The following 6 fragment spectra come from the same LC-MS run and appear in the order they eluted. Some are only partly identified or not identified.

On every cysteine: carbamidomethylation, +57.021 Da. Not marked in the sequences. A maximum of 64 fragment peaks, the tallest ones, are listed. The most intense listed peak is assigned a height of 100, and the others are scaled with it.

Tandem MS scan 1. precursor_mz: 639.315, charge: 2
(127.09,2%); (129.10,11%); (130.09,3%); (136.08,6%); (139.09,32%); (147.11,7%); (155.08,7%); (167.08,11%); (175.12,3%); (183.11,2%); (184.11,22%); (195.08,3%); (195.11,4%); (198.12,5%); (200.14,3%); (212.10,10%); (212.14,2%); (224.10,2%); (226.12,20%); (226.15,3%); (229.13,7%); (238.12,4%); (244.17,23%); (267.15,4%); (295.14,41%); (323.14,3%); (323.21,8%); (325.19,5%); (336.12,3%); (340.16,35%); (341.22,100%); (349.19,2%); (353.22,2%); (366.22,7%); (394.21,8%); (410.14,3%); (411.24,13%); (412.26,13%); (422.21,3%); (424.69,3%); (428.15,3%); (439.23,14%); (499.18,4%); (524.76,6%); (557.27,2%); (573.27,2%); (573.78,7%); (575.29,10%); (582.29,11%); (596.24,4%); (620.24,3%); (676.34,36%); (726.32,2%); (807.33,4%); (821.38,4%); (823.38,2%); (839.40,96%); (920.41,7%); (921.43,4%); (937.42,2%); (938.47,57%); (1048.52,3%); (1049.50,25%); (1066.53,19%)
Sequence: NIIAEM[+15.9949]EQASR
Certainty: long shot
Alternative assignments: IDKLEQDMER with an M+1 precursor [long shot]
Neutral mass: 1276.615 Da
Matched peaks, taking the likeliest candidate: y1 = 175.12 | a2 = 200.14 | b3-H2O = 323.21 | b3 = 341.22 | b4 = 412.26 | y7-H2O++ = 424.69 | y10-NH3++ = 573.78 | y10++ = 582.29 | y8 = 937.42

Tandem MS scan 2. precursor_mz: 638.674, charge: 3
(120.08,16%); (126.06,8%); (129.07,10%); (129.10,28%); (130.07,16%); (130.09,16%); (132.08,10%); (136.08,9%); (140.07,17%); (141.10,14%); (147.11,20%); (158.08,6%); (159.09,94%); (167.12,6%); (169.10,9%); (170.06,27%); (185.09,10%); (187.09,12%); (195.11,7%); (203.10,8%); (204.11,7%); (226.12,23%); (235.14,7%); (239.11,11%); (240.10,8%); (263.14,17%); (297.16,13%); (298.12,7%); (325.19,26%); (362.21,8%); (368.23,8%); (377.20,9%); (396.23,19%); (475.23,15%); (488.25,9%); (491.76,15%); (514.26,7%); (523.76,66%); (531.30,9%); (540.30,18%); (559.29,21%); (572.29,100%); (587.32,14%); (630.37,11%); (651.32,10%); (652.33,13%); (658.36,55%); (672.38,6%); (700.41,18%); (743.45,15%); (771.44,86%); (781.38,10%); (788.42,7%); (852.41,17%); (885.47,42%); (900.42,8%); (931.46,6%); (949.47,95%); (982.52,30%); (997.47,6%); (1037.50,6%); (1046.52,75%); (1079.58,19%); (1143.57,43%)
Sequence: APQVYVLPPPAEEM[+15.9949]TKK
Certainty: near certain
Mods: oxidation on M14
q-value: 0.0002
Neutral mass: 1913.000 Da
Matched peaks: y1-H2O = 129.10 | y1-NH3 = 130.09 | imm. Y = 136.08 | a2 = 141.10 | y1 = 147.11 | int PP-CO = 167.12 | b2 = 169.10 | int PP = 195.11 | int PQ = 226.12 | int VY-CO = 235.14 | int VY = 263.14 | b3 = 297.16 | int PQV = 325.19 | int VYV = 362.21 | a4 = 368.23 | b4 = 396.23 | y8++ = 475.23 | int PQVY = 488.25 | y9-CH4SO++ = 491.76 | y9++ = 523.76 | y10-CH4SO++ = 540.30 | b5 = 559.29 | y10++ = 572.29 | int PQVYV = 587.32 | a6 = 630.37 | b6 = 658.36 | int PQVYVL = 700.41 | a7 = 743.45 | b7 = 771.44 | y6 = 781.38 | y7-CH4SO = 788.42 | y7 = 852.41 | y8-CH4SO = 885.47 | y8-H2O = 931.46 | y8 = 949.47 | y9-CH4SO = 982.52 | y9 = 1046.52 | y10-CH4SO = 1079.58 | y10 = 1143.57

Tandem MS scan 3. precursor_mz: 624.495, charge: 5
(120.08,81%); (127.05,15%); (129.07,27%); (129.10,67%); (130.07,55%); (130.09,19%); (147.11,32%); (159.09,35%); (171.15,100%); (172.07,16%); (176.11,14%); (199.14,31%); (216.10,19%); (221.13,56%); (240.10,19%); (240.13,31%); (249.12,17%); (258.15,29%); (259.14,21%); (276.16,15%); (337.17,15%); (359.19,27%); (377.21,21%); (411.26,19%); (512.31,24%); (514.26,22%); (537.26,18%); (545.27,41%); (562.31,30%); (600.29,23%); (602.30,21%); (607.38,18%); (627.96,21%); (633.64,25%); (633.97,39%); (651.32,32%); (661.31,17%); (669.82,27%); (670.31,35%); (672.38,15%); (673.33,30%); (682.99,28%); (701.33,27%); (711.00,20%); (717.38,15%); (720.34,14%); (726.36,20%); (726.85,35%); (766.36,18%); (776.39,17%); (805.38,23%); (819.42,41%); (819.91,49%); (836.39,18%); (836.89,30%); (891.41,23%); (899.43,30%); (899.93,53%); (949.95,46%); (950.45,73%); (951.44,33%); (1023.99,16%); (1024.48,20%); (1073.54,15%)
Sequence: KETWQQGNTFTCSVLHEGLHNHHTEK
Certainty: very likely
Mods: only the fixed ones
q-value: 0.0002
Neutral mass: 3117.439 Da
Matched peaks: imm. F = 120.08 | y1-H2O = 129.10 | y1-NH3 = 130.09 | y1 = 147.11 | imm. W = 159.09 | int GN = 172.07 | int NT = 216.10 | b2-H2O = 240.13 | y4-NH3++ = 249.12 | b2 = 258.15 | y2 = 276.16 | b5++ = 337.17 | b3 = 359.19 | y3 = 377.21 | y4 = 514.26 | b9++ = 537.26 | b4 = 545.27 | y16+++ = 633.64 | y16+++ 13C = 633.97 | y5 = 651.32 | b11++ = 661.31 | y11++ = 669.82 | b5 = 673.33 | b17+++ = 682.99 | y12++ = 726.36 | y14++ = 819.42 | y15++ = 899.43 | y15++ 13C = 899.93 | y16++ = 949.95 | b16-H2O++ = 950.45

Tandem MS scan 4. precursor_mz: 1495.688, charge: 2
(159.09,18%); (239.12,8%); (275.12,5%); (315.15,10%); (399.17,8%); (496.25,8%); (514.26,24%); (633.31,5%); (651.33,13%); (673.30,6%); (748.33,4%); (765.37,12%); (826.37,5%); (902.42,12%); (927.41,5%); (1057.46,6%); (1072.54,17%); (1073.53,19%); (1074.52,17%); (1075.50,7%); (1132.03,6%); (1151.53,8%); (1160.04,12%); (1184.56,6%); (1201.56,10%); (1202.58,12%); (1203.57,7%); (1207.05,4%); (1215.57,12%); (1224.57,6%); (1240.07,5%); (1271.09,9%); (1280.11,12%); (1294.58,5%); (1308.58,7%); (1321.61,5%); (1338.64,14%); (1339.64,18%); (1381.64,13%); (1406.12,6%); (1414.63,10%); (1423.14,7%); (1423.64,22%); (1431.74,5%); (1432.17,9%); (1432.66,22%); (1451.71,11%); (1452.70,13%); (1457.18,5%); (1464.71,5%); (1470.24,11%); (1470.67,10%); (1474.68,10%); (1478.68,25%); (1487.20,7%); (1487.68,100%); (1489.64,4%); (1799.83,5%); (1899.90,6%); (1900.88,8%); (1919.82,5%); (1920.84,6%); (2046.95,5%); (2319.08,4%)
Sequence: ETWQQGNTFTCSVLHEGLHNHHTEK
Certainty: very likely
Mods: only the fixed ones
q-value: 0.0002
Neutral mass: 2989.361 Da
Matched peaks: imm. W = 159.09 | b3-H2O = 399.17 | y4-H2O = 496.25 | y4 = 514.26 | y5-H2O = 633.31 | y5 = 651.33 | b5 = 673.30 | y6-NH3 = 748.33 | y6 = 765.37 | y7 = 902.42 | b8-H2O = 927.41 | y9 = 1072.54 | y10-NH3 = 1184.56 | y10 = 1201.56 | y11-NH3 = 1321.61 | y11 = 1338.64 | y11 13C = 1339.64 | y12 = 1451.71 | y12 13C = 1452.70

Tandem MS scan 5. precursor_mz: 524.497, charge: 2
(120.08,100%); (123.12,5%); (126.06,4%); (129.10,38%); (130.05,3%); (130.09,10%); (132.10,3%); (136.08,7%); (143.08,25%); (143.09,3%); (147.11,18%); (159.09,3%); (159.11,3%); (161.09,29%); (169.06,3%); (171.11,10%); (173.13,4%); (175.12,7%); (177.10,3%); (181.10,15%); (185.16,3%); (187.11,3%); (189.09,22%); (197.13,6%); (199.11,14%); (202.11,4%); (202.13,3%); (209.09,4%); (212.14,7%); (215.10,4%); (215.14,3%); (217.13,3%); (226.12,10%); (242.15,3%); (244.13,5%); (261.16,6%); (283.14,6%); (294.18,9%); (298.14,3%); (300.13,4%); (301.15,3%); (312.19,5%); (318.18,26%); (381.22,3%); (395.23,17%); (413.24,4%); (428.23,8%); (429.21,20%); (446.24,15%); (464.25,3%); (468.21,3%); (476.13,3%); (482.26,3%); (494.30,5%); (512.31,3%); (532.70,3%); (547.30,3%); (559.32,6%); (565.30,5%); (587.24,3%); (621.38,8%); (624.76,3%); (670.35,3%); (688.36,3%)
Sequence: no peptide assigned
Neutral mass: 1046.979 Da

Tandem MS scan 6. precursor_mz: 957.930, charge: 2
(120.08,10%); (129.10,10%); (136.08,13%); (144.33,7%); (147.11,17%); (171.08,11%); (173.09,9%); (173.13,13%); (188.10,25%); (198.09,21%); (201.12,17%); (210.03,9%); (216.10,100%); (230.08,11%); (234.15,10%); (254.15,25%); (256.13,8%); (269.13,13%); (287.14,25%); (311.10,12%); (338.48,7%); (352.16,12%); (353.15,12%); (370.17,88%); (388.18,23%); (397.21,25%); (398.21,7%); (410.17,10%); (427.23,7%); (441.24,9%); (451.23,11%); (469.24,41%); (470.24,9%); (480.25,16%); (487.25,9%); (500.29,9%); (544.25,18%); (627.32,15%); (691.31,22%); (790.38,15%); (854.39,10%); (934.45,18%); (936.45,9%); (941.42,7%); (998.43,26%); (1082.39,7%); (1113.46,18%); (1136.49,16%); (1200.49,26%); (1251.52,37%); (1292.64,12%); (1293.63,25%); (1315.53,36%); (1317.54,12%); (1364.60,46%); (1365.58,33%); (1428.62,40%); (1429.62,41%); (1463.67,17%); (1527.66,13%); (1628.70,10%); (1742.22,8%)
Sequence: NTATVLDSDGSYFM[+15.9949]YSK
Certainty: near certain
Mods: oxidation on M14
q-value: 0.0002
Neutral mass: 1913.845 Da
Matched peaks: imm. F = 120.08 | y1-H2O = 129.10 | imm. Y = 136.08 | y1 = 147.11 | int TA = 173.09 | int TV-CO = 173.13 | a2 = 188.10 | b2-H2O = 198.09 | int TV = 201.12 | b2 = 216.10 | y2 = 234.15 | b3-H2O = 269.13 | b3 = 287.14 | int M[+15.9949]Y = 311.10 | b4-H2O = 370.17 | b4 = 388.18 | y3 = 397.21 | b5-H2O = 469.24 | y4-CH4SO = 480.25 | b5 = 487.25 | y4 = 544.25 | y5-CH4SO = 627.32 | y5 = 691.31 | y6-CH4SO = 790.38 | y6 = 854.39 | y7 = 941.42 | y8 = 998.43 | y9 = 1113.46 | y10-CH4SO = 1136.49 | y10 = 1200.49 | y11-CH4SO = 1251.52 | y11 = 1315.53 | y12-CH4SO = 1364.60 | y12 = 1428.62 | y12 13C = 1429.62 | y13-CH4SO = 1463.67 | y13 = 1527.66 | y14 = 1628.70

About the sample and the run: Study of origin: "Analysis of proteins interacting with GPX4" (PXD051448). The biological source of the sample is Homo sapiens. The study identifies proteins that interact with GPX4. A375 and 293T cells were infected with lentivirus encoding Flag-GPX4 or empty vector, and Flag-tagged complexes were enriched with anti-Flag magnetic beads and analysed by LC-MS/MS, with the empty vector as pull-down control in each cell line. Cells lysed in NP40 buffer with protease/phosphatase inhibitors; 250 µg lysate incubated with anti-Flag magnetic beads, washed, bound proteins resolved by SDS-PAGE; LC-MS/MS on LTQ Orbitrap. Conditions of this sample: strain: A375; material: cell lysate; genotype: empty vector; extract: anti-Flag immunoprecipitation. Protease for the digest: trypsin. Instrument = LTQ Orbitrap; fragmentation = HCD.